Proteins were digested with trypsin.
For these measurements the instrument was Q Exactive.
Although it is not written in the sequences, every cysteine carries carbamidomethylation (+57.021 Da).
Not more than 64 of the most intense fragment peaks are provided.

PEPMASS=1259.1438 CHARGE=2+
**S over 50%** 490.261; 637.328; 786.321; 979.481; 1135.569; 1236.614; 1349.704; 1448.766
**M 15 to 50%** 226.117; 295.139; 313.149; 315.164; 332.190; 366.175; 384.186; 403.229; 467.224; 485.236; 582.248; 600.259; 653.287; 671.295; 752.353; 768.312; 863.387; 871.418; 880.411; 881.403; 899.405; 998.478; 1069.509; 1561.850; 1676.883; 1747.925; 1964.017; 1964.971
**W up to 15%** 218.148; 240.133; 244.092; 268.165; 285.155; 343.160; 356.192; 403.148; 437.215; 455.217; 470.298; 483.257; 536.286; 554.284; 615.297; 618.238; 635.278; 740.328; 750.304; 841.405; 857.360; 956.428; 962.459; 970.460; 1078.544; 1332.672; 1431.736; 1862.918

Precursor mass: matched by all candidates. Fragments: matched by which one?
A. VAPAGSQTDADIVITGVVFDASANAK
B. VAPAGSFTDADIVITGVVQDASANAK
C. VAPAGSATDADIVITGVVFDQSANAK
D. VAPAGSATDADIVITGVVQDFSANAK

Selected: D, VAPAGSATDADIVITGVVQDFSANAK.

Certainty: very strong
Assigned peaks: 1236.614 y12, 1349.704 y13, 1448.766 y14, 637.328 y6, 1135.569 y11, 979.481 y9, 490.261 y5, 752.353 y7, 226.117 internal PAG, 880.411 y8, 313.149 internal PAGS, 332.190 y3, 403.229 y4, 863.387 y8-NH3, 384.186 internal PAGSA, 1561.850 y15, 1676.883 y16, 315.164 y3-NH3, 485.236 internal PAGSAT, 1747.925 y17, 1069.509 b12, 1964.017 y19, 343.160 internal VQD, 1078.544 y10, 841.405 b10, 268.165 b3, 554.284 b7, 218.148 y2, 244.092 internal QD, 962.459 y9-NH3, 240.133 internal APA, 956.428 b11, 536.286 b7-H2O, 483.257 b6, 1332.672 y13-NH3, 1431.736 y14-NH3, 1862.918 y18